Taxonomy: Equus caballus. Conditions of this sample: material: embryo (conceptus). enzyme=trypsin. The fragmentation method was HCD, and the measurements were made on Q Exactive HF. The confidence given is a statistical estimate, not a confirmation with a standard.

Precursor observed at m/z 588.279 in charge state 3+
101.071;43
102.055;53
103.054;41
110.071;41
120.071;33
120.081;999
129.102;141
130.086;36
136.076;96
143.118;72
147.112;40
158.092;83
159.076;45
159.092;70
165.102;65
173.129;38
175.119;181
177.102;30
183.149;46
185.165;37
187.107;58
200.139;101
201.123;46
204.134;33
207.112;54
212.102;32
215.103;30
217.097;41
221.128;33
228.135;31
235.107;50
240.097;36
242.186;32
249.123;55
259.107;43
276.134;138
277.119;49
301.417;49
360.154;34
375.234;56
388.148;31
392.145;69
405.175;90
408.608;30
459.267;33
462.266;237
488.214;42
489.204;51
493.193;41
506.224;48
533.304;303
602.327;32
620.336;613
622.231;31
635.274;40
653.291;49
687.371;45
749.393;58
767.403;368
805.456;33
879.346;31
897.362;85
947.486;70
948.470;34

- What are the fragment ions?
  y1 = 175.119, y3 = 375.234, y4 = 462.266, y5 = 533.304, y6 = 620.336, y7 = 767.403, b2 = 276.134, b3 = 405.175, b4 = 506.224, b5 = 653.291, b7 = 897.362, y1-NH3 = 158.092, y6-H2O = 602.327, y7-H2O = 749.393, b2-NH3 = 259.107, b3-NH3 = 388.148, b4-H2O = 488.214, b7-H2O = 879.346, SA internal = 159.076, SL-CO internal = 173.129, DV-CO internal = 187.107, SL internal = 201.123, FS-CO internal = 207.112, DV internal = 215.103, FS-H2O internal = 217.097, TF-CO internal = 221.128, FS internal = 235.107, TF internal = 249.123, FE internal = 277.119, FED internal = 392.145, TFED internal = 493.193, imm(Q) = 101.071, imm(E) = 102.055, imm(F) = 120.081

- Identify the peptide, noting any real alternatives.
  {"FQETFEDVFSASSLR": "99%"}

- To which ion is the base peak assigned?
  Identity of m/z 120.081: imm(F) - the immonium ion of phenylalanine.

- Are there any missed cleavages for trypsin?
  Zero missed sites.

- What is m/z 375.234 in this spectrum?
  m/z 375.234 is assigned as y3, that is, the last 3 residues (SLR), charge 1+.

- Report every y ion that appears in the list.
  y1, y3, y4, y5, y6 and y7.